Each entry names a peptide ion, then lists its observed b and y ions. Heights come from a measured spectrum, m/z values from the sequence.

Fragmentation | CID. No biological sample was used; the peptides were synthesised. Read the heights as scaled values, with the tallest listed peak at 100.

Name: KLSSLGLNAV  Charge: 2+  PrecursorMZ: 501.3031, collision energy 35
m_z: 189.123 int: 16 annotation: y2
m_z: 242.186 int: 6 annotation: b2
m_z: 265.171 int: 1 annotation: b5²⁺
m_z: 303.166 int: 19 annotation: y3
m_z: 329.218 int: 9 annotation: b3
m_z: 350.224 int: 1 annotation: b7²⁺
m_z: 407.245 int: 9 annotation: b8²⁺
m_z: 416.250 int: 12 annotation: y4
m_z: 442.764 int: 100 annotation: b9²⁺
m_z: 473.272 int: 32 annotation: y5
m_z: 529.334 int: 35 annotation: b5
m_z: 586.356 int: 14 annotation: y6
m_z: 673.388 int: 10 annotation: y7
m_z: 699.440 int: 44 annotation: b7
m_z: 760.420 int: 8 annotation: y8
m_z: 813.483 int: 38 annotation: b8
m_z: 873.504 int: 1 annotation: y9
m_z: 884.520 int: 28 annotation: b9

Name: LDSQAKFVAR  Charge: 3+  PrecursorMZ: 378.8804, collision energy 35
m_z: 173.116 int: 1 annotation: y3²⁺
m_z: 175.119 int: 1 annotation: y1
m_z: 229.118 int: 11 annotation: b2
m_z: 246.156 int: 5 annotation: y2
m_z: 246.650 int: 5 annotation: y4²⁺
m_z: 310.698 int: 1 annotation: y5²⁺
m_z: 316.150 int: 1 annotation: b3
m_z: 322.174 int: 1 annotation: b6²⁺
m_z: 345.224 int: 3 annotation: y3
m_z: 346.216 int: 2 annotation: y6²⁺
m_z: 395.708 int: 1 annotation: b7²⁺
m_z: 410.245 int: 1 annotation: y7²⁺
m_z: 445.243 int: 3 annotation: b8²⁺
m_z: 453.761 int: 93 annotation: y8²⁺
m_z: 492.293 int: 4 annotation: y4
m_z: 511.275 int: 100 annotation: y9²⁺
m_z: 515.246 int: 1 annotation: b5
m_z: 620.388 int: 1 annotation: y5
m_z: 643.341 int: 1 annotation: b6
m_z: 691.425 int: 1 annotation: y6
m_z: 790.409 int: 1 annotation: b7
m_z: 819.484 int: 1 annotation: y7
m_z: 889.478 int: 1 annotation: b8

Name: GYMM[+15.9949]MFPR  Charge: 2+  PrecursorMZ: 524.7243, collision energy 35
m_z: 175.119 int: 5 annotation: y1
m_z: 221.092 int: 20 annotation: b2
m_z: 272.172 int: 54 annotation: y2
m_z: 349.162 int: 4 annotation: y5²⁺
m_z: 352.133 int: 11 annotation: b3
m_z: 414.682 int: 100 annotation: y6²⁺
m_z: 419.240 int: 48 annotation: y3
m_z: 496.214 int: 7 annotation: y7²⁺
m_z: 499.168 int: 23 annotation: b4
m_z: 550.281 int: 18 annotation: y4
m_z: 630.208 int: 35 annotation: b5
m_z: 697.316 int: 33 annotation: y5
m_z: 777.277 int: 53 annotation: b6
m_z: 828.357 int: 31 annotation: y6
m_z: 874.330 int: 6 annotation: b7
m_z: 991.420 int: 1 annotation: y7